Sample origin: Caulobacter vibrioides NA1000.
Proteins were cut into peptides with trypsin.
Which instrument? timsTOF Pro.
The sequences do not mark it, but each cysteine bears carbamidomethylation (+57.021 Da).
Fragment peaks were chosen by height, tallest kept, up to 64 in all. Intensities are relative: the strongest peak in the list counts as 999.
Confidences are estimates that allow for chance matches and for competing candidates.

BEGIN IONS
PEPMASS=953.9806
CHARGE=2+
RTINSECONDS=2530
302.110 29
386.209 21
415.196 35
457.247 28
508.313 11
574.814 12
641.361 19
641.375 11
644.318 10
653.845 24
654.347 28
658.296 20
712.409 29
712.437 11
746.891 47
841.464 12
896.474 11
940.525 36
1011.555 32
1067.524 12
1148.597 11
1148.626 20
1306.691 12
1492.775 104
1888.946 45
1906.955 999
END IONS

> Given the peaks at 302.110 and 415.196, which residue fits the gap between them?
The residue mass of leucine or isoleucine (L/I) is 113.084, which matches the gap of 113.086.

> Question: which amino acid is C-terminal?
Arginine, R.

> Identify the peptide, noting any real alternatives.
1. DWIWGTHAVEAALANPR, 99%

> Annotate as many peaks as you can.
302.110 (b2) | 386.209 (y3) | 415.196 (b3) | 457.247 (y4) | 574.814 (y11++) | 641.375 (y6) | 653.845 (y13++) | 654.347 (y13++ 13C) | 658.296 (b5) | 712.409 (y7) | 746.891 (y14++) | 841.464 (y8) | 896.474 (y16++) | 940.525 (y9) | 1011.555 (y10) | 1148.626 (y11) | 1306.691 (y13) | 1492.775 (y14) | 1906.955 (precursor)

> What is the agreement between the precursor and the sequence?
Since the calculated m/z is 953.9816, the error works out to -1.0 ppm.

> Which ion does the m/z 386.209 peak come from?
The ion observed at m/z 386.209 is y3. It represents the last 3 residues (NPR), charge 1+.

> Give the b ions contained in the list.
b2, b3 and b5.

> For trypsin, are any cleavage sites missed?
No missed sites.